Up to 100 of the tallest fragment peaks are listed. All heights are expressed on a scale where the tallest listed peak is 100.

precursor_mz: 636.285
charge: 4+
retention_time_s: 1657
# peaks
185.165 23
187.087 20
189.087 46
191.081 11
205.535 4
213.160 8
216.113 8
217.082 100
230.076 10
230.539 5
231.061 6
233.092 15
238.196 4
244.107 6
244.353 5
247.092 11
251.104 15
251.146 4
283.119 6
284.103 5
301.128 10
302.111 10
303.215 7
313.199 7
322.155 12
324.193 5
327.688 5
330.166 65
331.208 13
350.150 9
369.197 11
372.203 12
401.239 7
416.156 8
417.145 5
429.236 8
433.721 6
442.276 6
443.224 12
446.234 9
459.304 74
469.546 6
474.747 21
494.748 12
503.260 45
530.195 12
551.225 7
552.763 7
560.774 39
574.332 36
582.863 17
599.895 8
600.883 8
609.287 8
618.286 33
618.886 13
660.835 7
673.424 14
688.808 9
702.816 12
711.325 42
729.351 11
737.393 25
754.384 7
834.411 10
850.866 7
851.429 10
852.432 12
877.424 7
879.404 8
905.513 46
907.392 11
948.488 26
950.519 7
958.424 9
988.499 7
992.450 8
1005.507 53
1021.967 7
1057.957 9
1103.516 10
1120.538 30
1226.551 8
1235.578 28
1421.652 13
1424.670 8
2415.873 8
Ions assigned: 303.215 -> y_2 +RK | 459.304 -> y_4 +GV | 574.332 -> y_5 +D | 737.393 -> y_6 +Y | 369.197 -> y_6++ | 851.429 -> y_7 +N | 948.488 -> y_8 +P | 474.747 -> y_8++ | 1005.507 -> y_9 +G | 503.260 -> y_9++ | 1120.538 -> y_10 +D | 560.774 -> y_10++ | 1235.578 -> y_11 +D | 618.286 -> y_11++ | 1421.652 -> y_12 +W | 711.325 -> y_12++ | 907.392 -> y_16++ | 217.082 -> b_2 +SE | 330.166 -> b_3 +L | 429.236 -> b_4 +V | 729.351 -> b_7 +GGW | 958.424 -> b_10 +GGD | 442.276 -> y_4-NH3 | 834.411 -> y_7-NH3 | 494.748 -> y_9-NH3++ | 1103.516 -> y_10-NH3 | 609.287 -> y_11-H2O++ | 702.816 -> y_12-NH3++ | 189.087 -> a_2 | 401.239 -> a_4 | 185.165 -> int. LV-CO | 213.160 -> int. LV | 216.113 -> int. GW-CO | 230.076 -> int. GGD | 231.061 -> int. DD | 244.107 -> int. GW | 301.128 -> int. GGW | 302.111 -> int. WD | 313.199 -> int. GVR | 322.155 -> int. YW-CO | 350.150 -> int. YW | 416.156 -> int. WGGD
Candidate: SELVGGWGGDYWDDGPNYDGVRK
Confidence: 0.99
Molecular formula: C113H156N30O38 | Monoisotopic mass: 2541.1197 Da | Share of listed intensity explained: 68% | Observed mass: 2541.111 Da

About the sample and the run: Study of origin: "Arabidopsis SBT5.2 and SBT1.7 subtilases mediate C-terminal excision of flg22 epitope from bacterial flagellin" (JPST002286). Sample details: organism: Arabidopsis thaliana; strain: Columbia; material: native 2D gel piece of submerged culture medium; genotype: wild type; medium: B5 liquid medium with 1% sucrose; extract: in-gel Lys-C/trypsin digest. Digestion was done with trypsin. For these measurements the instrument was Q Exactive and fragmentation was done by HCD.